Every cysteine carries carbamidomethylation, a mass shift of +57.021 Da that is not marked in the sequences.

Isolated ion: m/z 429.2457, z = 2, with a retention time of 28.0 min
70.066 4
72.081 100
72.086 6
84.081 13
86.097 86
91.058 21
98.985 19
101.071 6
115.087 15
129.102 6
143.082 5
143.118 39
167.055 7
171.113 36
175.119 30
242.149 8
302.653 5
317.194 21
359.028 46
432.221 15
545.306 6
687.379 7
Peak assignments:
- 175.119: y1 +R
- 317.194: y3 +AA
- 432.221: y4 +D
- 545.306: y5 +I
- 687.379: y7 +AA
- 171.113: b2 +VA
- 242.149: b3 +A
- 143.118: a2
- 115.087: int AA-CO
- 143.082: int AA
- 72.081: immonium V
- 86.097: immonium L/I
Likeliest peptide: VAAAIDAAR (almost certain)
Molecular formula: C36H64N12O12
Error: +0.2 ppm
Backbone bonds with an ion: 6 of 8
Precursor neutral mass: 856.477 Da

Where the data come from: Material from Microbacterium sp. LEw-1055 was analysed. The sample: strain: Viu22. enzyme=trypsin. Tandem mass spectra were obtained on Q Exactive HF.